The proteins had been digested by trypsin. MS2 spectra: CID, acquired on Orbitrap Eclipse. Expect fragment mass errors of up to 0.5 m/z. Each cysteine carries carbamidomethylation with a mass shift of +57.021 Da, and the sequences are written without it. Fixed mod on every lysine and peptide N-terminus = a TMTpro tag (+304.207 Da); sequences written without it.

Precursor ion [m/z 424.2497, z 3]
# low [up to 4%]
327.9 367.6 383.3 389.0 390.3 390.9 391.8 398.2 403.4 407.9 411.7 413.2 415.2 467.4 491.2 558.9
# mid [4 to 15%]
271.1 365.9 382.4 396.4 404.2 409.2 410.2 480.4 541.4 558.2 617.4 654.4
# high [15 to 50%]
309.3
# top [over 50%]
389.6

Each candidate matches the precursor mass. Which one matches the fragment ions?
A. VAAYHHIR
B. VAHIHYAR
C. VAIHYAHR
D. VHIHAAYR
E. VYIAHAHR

Candidate D.

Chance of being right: 99%
Annotated peaks:
b2^2+: 271.1
y5^2+: 309.3
y6^2+: 365.9
b4^2+: 396.4
b1: 404.2
y3: 409.2
y4: 480.4
b2: 541.4
y5: 617.4
b3: 654.4